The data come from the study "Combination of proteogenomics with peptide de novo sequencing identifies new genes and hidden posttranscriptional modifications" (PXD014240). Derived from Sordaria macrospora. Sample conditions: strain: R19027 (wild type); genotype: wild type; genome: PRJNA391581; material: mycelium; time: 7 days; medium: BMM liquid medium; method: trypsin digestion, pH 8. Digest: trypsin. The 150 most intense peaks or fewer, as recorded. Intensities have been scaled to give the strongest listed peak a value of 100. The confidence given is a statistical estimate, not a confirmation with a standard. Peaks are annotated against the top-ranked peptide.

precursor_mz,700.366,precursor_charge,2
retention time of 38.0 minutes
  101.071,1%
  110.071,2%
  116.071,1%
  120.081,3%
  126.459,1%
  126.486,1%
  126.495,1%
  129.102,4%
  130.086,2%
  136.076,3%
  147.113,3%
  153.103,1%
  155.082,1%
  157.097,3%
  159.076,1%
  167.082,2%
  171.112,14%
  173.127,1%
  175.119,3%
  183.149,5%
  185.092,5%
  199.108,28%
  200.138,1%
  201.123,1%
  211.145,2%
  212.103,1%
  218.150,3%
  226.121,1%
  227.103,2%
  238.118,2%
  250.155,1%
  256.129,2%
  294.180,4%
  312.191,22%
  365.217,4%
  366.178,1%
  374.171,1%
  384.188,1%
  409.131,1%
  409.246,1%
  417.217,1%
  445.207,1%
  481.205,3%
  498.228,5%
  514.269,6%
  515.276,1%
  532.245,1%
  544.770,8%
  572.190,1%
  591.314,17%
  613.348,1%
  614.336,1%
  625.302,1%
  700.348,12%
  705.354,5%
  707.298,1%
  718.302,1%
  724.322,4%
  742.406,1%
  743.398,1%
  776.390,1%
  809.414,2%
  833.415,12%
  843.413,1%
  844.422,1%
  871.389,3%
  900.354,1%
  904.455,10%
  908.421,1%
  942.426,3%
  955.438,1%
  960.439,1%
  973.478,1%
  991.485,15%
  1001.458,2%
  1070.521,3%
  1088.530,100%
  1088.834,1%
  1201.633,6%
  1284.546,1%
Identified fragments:
147.113 → y1 +K
218.150 → y2 +A
365.217 → y3 +F
591.314 → y5 +PE
705.354 → y6 +N
776.390 → y7 +A
833.415 → y8 +G
904.455 → y9 +A
991.485 → y10 +S
1088.530 → y11 +P
544.770 → y11++
199.108 → b2 +TP
312.191 → b3 +I
409.246 → b4 +P
809.414 → b9
129.102 → y1-H2O
130.086 → y1-NH3
200.138 → y2-H2O
201.123 → y2-NH3
973.478 → y10-H2O
1070.521 → y11-H2O
294.180 → b3-H2O
171.112 → a2
157.097 → int(PS-CO)
159.076 → int(SA)
167.082 → int(PS-H2O)
183.149 → int(PI-CO)
185.092 → int(PS)
211.145 → int(PI)
212.103 → int(NP)
227.103 → int(PE)
238.118 → int(PSA-H2O)
256.129 → int(PSA)
374.171 → int(PEF)
384.188 → int(PSAGA)
445.207 → int(PEFA)
498.228 → int(PSAGAN)
120.081 → F immonium
Interpretation: TPIPSAGANPEFAK
Posterior probability: 99%
Next best: none in contention
Mods: none; Molecular formula: C63H98N16O20; Calculated mass: 1398.7143 Da; Explained intensity: 81%; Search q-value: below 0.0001; Taxon: Sordaria macrospora; Observed mass: 1398.717 Da